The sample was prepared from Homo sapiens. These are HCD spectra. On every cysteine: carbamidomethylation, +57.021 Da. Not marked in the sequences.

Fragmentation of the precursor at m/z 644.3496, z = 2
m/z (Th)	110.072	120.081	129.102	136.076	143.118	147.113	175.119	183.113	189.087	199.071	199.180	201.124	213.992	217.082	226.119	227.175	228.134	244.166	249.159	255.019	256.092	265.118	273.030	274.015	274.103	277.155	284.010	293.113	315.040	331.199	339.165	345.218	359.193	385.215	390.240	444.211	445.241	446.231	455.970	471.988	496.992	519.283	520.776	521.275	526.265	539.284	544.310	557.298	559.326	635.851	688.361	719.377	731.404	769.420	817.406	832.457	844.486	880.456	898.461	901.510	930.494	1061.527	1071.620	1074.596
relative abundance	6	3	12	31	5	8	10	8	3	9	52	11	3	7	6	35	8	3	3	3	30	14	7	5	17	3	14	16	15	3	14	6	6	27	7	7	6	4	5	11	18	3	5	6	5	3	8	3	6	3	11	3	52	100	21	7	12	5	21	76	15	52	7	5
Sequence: LLYEPQVNSPK [99%]
Modifications: none; Theoretical neutral mass: 1286.6871 Da; Bond coverage: 8 of 10; Protein match: Cullin-5 (CUL5, Q93034); Position in protein: 648-658; Organism: Homo sapiens; Order not fixed by the main ion series: P5-Q6
Identified fragments:
y1	147.11
y2	244.17
y3	331.20
y4	445.24
y5	544.31
y7	769.42
y7++	385.22
y8	898.46
y9	1061.53
b2	227.18
b3	390.24
b4	519.28
y1-H2O	129.10
y8-H2O	880.46
a2	199.18
int PQ	226.12
int QV	228.13
int LY-CO	249.16
int YE-CO	265.12
int LY	277.16
int YE	293.11
int PQVNS	526.27
imm Y	136.08